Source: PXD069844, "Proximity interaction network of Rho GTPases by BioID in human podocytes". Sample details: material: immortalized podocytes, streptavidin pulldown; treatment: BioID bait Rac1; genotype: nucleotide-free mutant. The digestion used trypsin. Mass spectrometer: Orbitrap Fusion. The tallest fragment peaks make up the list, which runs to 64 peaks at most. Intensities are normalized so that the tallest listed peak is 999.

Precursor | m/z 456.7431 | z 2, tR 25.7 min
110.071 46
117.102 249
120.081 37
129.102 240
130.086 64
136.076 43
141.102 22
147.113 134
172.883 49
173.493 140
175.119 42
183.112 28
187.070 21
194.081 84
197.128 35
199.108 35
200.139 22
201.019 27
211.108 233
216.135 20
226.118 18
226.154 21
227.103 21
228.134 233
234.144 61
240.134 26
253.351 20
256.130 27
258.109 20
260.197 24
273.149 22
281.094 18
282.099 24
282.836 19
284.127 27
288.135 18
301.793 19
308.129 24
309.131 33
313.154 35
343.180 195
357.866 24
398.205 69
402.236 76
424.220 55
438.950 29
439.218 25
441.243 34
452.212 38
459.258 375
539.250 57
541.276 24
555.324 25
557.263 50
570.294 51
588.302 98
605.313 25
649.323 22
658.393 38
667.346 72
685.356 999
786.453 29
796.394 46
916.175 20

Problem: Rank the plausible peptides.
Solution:
  VQPEGPASK, 99%

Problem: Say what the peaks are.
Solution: 147.113 (y1+ +K), 234.144 (y2+ +S), 402.236 (y4+ +PA), 459.258 (y5+ +G), 588.302 (y6+ +E), 685.356 (y7+ +P), 343.180 (y7++), 228.134 (b2+ +VQ), 129.102 (y1-H2O+), 130.086 (y1-NH3+), 216.135 (y2-H2O+), 441.243 (y5-H2O+), 570.294 (y6-H2O+), 667.346 (y7-H2O+), 796.394 (y8-NH3+), 398.205 (y8-H2O++), 211.108 (b2-NH3+), 200.139 (a2+), 187.070 (int. EG), 199.108 (int. PE-CO), 226.118 (int. QP), 227.103 (int. PE), 256.130 (int. PAS), 284.127 (int. PEG), 313.154 (int. GPAS), 452.212 (int. PEGPA), 539.250 (int. PEGPAS)

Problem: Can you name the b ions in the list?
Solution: b2.

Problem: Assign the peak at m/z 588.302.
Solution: m/z 588.302 is assigned as y6+, that is, the last 6 residues (EGPASK), charge 1+.

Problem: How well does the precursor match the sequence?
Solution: The deviation from the calculated m/z of 456.7429 is +0.4 ppm.